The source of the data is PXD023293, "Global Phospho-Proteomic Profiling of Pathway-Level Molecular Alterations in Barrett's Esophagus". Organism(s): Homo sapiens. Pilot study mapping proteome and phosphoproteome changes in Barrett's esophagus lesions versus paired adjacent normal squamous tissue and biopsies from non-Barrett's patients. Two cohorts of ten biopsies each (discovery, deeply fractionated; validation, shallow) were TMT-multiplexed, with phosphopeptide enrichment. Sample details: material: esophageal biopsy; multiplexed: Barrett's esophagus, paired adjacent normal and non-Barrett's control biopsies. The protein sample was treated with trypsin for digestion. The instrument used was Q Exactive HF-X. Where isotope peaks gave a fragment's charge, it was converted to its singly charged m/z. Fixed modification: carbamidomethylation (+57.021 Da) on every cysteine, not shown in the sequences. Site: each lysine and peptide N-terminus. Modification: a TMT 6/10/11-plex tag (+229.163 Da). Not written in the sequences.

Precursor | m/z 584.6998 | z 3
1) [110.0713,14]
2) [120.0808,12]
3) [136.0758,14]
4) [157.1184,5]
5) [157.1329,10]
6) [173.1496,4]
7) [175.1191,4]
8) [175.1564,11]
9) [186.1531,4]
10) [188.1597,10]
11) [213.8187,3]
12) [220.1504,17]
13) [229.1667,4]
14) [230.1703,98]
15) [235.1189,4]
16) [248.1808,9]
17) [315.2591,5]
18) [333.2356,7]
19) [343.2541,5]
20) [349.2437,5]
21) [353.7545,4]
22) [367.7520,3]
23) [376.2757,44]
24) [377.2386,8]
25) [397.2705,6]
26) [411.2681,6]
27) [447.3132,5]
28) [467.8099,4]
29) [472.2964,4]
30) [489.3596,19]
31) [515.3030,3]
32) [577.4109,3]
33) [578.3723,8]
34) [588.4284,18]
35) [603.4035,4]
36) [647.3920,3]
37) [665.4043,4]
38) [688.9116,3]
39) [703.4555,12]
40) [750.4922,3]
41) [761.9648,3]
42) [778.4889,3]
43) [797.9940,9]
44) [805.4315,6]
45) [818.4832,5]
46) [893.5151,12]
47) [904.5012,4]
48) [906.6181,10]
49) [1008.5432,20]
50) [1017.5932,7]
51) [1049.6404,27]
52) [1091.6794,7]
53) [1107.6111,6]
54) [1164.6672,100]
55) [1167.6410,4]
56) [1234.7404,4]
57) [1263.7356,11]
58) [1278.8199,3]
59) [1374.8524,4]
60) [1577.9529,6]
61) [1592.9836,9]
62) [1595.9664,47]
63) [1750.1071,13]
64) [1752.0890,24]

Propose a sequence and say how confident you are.
FKSLDDVIK [almost certain, 99%]

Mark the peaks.
376.2757 [y1]; 489.3596 [y2]; 588.4284 [y3]; 703.4555 [y4]; 818.4832 [y5]; 377.2386 [b1]; 367.7520 [b2 2+]; 411.2681 [b3 2+]; 467.8099 [b4 2+]; 1049.6404 [b5]; 1164.6672 [b6]; 1263.7356 [b7]; 688.9116 [b8 2+]; 349.2437 [a1]; 1752.0890 [prec]; 120.0808 [F immonium]; 230.1703 [tag ion]

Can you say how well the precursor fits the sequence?
Calc. m/z 584.7007, error -1.5 ppm.

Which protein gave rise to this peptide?
Aldehyde dehydrogenase 1A1 (ALDH1A1, P00352), residues 411 to 419.